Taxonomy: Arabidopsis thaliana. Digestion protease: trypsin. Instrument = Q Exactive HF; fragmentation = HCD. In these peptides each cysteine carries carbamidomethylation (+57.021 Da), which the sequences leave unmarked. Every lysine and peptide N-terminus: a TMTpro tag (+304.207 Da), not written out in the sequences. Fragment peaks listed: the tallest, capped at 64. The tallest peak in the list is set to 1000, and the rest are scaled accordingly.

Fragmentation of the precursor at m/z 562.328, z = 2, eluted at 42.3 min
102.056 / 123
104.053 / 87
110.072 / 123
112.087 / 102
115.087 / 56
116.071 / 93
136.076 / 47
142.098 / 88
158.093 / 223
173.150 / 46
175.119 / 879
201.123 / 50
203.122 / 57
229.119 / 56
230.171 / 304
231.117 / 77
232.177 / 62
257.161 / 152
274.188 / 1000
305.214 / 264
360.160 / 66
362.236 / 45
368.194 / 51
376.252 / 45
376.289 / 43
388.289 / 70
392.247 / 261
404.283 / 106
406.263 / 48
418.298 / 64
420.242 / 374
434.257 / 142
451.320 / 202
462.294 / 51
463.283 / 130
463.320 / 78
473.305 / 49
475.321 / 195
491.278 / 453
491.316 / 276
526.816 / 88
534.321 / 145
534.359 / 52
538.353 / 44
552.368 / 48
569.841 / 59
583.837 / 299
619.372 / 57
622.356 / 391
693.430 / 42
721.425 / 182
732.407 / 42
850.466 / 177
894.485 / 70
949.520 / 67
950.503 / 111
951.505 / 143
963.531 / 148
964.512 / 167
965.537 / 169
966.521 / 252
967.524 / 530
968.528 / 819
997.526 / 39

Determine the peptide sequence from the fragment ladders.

Precursor at m/z 562.328 and 2+, hence neutral mass 1122.641 Da.

y series, read from the C-terminus, starting from water plus a proton (19.018):
y1 175.119: +156.101 = R
y2 274.188: +99.069 = V
y 732.407: +458.219 = residues left unassigned
What remains between the final y ion and the whole peptide (MH+)? 391.24 = S with the terminal +304.21

b ions in order from the N-terminus, measured from a proton (1.007):
b1 392.247: +391.240 = S with the terminal +304.21
b2 491.316: +99.069 = V
b3 622.356: +131.040 = M
b4 721.425: +99.069 = V
b5 850.466: +129.041 = E
From the end of the b ladder to the whole peptide (MH+, less water): 255.17 = possibly R + V (order not shown)

The matched peptide is SVMVEVR, calculated mass 1122.639 Da.

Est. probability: 99%
Peak identities:
175.119 → y1+
274.188 → y2+
732.407 → y6+
392.247 → b1+
491.316 → b2+
622.356 → b3+
721.425 → b4+
850.466 → b5+
158.093 → y1-NH3+
257.161 → y2-NH3+
473.305 → b2-H2O+
463.320 → a2+
693.430 → a4+
360.160 → internal MVE
102.056 → imm E
104.053 → imm M
112.087 → imm R-NH3
305.214 → whole tag